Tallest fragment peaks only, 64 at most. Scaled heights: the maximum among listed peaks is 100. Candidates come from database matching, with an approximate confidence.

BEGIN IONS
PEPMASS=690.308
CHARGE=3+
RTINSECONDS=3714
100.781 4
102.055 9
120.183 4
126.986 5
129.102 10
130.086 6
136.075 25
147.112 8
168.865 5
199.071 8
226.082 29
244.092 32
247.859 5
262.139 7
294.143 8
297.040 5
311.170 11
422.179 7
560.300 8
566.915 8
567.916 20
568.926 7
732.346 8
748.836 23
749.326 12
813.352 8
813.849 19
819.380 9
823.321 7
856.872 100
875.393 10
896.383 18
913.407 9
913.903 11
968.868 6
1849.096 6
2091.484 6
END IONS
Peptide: ENISENDREYSGDAQVDK
Match probability: 99%
Modified residues: none | Intensity explained: 62% | Protein: PHD finger protein 20 (PHF20, Q9BVI0) | Organism: Homo sapiens | Precursor neutral mass: 2067.902 Da | Order taken from the database: E1-N2, N6-Y10, G12-D13, A14-V16
Ion assignments: y1 147.112, y2 262.139, y5 560.300, y7 732.346, y8 819.380, y13(2+) 748.836, y14(2+) 813.352, y15(2+) 856.872, y16(2+) 913.407, b2 244.092, y1-18 129.102, y1-17 130.086, b2-18 226.082, a1 102.055, imm(Y) 136.075, y16(2+) M+1 913.903

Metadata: Sampled organism(s): Homo sapiens. Conditions of this sample: material: colorectal tissue, microdissected cells (FFPE); clinical group: cancer. Proteins were digested with trypsin. Spectra were acquired by HCD fragmentation.